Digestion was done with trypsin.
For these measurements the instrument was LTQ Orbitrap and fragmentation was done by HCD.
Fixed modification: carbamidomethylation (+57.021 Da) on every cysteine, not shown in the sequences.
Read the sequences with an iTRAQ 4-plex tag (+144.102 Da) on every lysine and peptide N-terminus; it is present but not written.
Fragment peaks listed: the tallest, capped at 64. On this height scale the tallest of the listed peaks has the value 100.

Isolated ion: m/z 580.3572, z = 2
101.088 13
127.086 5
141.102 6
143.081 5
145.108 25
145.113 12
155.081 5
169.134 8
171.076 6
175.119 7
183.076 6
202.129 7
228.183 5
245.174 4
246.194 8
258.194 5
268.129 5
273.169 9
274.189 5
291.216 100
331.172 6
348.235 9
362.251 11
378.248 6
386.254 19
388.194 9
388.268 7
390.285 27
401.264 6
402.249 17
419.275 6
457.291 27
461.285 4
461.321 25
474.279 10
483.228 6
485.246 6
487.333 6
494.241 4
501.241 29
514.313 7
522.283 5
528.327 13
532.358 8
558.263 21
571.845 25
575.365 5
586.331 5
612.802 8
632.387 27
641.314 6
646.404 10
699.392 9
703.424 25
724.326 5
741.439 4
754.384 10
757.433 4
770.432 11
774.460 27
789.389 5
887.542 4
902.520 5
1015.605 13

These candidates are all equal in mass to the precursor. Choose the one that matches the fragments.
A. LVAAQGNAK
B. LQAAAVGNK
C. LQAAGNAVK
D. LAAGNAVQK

Best fit: C
Matched b and y ions by option: 4 for A, 9 for B, 14 for C and 7 for D.

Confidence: 99%
Fragment annotation: y(1) 291.216 | y(7) 774.460 | y(2) 390.285 | y(5) 632.387 | b(3) 457.291 | y(6) 703.424 | y(3) 461.321 | intact tag 145.108 | precursor-NH3 2+ 571.845 | b(2) 386.254 | b(4) 528.327 | b(7) 770.432 | b(6) 699.392 | y(1)-NH3 274.189 | b(1) 258.194 | internal AA 143.081 | y(4) 575.365 | y(8) 902.520 | y(7)-NH3 757.433